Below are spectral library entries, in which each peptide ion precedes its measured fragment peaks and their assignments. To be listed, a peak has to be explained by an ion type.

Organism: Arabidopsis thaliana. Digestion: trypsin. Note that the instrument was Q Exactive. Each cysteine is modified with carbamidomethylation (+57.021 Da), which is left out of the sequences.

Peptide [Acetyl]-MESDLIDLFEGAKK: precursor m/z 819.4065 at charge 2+
• 120.081,55 [Imm-F]
• 129.103,88 [y1-H2O]
• 146.064,22 [a1]
• 147.114,22 [y1]
• 159.077,13 [internal EG-CO]
• 174.059,52 [b1]
• 187.071,24 [internal EG]
• 275.208,21 [y2]
• 303.101,38 [b2]
• 314.098,18 [internal ESD-H2O]
• 332.110,31 [internal ESD]
• 403.269,24 [y4]
• 487.151,20 [b4-H2O]
• 505.162,33 [b4]
• 618.238,22 [b5]
• 679.380,24 [y6]
• 792.461,24 [y7]
• 907.493,100 [y8]
• 1020.575,59 [y9]
• 1133.655,28 [y10]
• 1248.675,26 [y11]
• 1335.698,23 [y12]
Probability: 0.99